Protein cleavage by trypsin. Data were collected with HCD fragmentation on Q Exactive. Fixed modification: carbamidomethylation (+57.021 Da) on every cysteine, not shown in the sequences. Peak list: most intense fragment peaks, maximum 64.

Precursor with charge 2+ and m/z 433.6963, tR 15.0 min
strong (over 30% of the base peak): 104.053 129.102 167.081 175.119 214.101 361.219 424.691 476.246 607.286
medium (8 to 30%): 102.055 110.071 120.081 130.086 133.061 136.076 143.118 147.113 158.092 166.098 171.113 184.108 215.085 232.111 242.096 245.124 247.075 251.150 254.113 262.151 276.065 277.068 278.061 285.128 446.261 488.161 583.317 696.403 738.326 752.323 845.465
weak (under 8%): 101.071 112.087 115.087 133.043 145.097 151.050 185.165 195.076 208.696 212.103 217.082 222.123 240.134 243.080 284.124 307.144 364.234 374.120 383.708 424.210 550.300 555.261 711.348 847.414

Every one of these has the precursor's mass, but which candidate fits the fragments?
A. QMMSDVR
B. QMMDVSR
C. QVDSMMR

B, sequence QMMDVSR. Matching the b and y ions to the spectrum gives 4 for A, 6 for B and 2 for C.

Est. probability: 99%
Peak annotations:
y5	607.286
y4	476.246
precursor-H2O++	424.691
y3	361.219
y1	175.119
immonium M	104.053
y2	262.151
b2-H2O	242.096
y6	738.326
y1-NH3	158.092
b4-H2O	488.161
a2	232.111
internal-MD	247.075
y2-NH3	245.124
b2-NH3	243.080
a1	101.071
b3-NH3	374.120
immonium R-NH3	112.087